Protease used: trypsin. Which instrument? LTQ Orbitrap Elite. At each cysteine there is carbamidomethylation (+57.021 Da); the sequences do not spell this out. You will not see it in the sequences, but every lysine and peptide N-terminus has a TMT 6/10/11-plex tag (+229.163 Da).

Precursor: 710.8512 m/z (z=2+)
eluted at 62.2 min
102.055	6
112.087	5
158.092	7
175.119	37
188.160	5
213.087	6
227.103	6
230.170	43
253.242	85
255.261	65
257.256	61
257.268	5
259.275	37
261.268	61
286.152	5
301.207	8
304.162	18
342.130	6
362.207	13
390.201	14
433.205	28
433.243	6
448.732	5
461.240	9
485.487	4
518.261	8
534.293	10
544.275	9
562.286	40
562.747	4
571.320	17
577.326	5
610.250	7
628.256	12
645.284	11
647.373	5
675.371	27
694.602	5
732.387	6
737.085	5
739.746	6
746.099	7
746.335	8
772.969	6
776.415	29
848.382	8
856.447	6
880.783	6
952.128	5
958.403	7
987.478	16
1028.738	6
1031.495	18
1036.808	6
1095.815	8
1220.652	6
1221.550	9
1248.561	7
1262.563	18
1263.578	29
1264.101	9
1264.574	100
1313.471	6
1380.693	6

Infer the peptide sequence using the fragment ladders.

Precursor at m/z 710.8512 and 2+, hence neutral mass 1419.688 Da.

From a start of water plus a proton (19.018), the y ions read from the C-terminal end:
y1 175.119: +156.101 = R
y2 304.162: +129.043 = E
y3 433.205: +129.043 = E
y5 645.284: +212.079 = a gap that could be D + P
y6 746.335: +101.051 = T
y? 1031.495: +285.160 = a gap that could be E + R, or V + W
Remainder from the last y ion to MH+: 389.20 = C(+57.02) with the terminal +229.16

Here is the b series, read from the N-terminus and starting from a proton (1.007):
b1 390.201: +389.194 = C(+57.02) with the terminal +229.16
b2 461.240: +71.039 = A
b3 562.286: +101.046 = T
b4 675.371: +113.085 = L/I
b5 776.415: +101.044 = T

The steps fix CATLT<gap 212.079>EER, where a mass stands for residues that they leave open. Leu and Ile weigh the same, so both are written L.

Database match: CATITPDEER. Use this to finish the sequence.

PD weighs 212.080, for the gap of 212.079.
Calculated mass 1419.687 Da; observed 1419.688 Da.

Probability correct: 99%
Peak labels: 175.119 [y1 +R], 304.162 [y2 +E], 433.205 [y3 +E], 645.284 [y5 +PD], 746.335 [y6 +T], 1031.495 [y9 +ATI], 390.201 [b1 +C], 461.240 [b2 +A], 562.286 [b3 +T], 675.371 [b4 +I], 776.415 [b5 +T], 158.092 [y1-NH3], 286.152 [y2-H2O], 628.256 [y5-NH3], 544.275 [b3-H2O], 362.207 [a1], 433.243 [a2], 534.293 [a3], 647.373 [a4], 342.130 [int(PDE)], 102.055 [imm E], 112.087 [imm R-NH3], 230.170 [tag ion]